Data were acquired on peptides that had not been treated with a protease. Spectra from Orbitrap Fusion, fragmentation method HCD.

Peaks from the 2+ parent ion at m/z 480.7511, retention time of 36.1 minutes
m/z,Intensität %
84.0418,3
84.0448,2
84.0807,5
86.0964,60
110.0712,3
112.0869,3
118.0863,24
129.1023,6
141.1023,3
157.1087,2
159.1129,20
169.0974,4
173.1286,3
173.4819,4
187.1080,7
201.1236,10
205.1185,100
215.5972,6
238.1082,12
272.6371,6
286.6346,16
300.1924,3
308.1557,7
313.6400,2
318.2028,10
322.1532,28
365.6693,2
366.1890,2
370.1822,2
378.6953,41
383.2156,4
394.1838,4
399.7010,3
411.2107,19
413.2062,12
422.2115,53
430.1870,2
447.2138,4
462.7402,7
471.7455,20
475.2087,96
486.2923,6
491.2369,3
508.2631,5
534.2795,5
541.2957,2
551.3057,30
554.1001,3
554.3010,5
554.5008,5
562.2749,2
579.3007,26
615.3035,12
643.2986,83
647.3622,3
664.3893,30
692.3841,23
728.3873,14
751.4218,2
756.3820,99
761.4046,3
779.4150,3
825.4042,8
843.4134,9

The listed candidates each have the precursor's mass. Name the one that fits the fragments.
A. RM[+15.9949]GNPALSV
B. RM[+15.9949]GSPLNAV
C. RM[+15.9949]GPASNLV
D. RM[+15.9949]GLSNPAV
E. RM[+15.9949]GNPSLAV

Select A (RM[+15.9949]GNPALSV). Matched ions (b and y): 13 for A, 3 for B, 4 for C, 3 for D and 7 for E.

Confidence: high
Labelled peaks:
ion	m/z
y2	205.1185
b7	756.3820
b4	475.2087
b6	643.2986
Imm-L/I	86.0964
b8^2	422.2115
b7^2	378.6953
b6^2	322.1532
b6-CH4SO	579.3007
y1	118.0863
b7-CH4SO	692.3841
precursor-H2O^2	471.7455
b4-CH4SO	411.2107
b5^2	286.6346
a7	728.3873
a6	615.3035
b8-H2O^2	413.2062
b4^2	238.1082
int(LS)	201.1236
y3	318.2028
b8	843.4134
b8-H2O	825.4042
y2-H2O	187.1080
y5	486.2923
b5-CH4SO	508.2631
int(PA)	169.0974
a4	447.2138
int(LS-CO)	173.1286
b8-CH4SO	779.4150
int(PA-CO)	141.1023
Imm-R-NH3	112.0869
y3-H2O	300.1924
b6-NH3^2	313.6400
b7-NH3^2	370.1822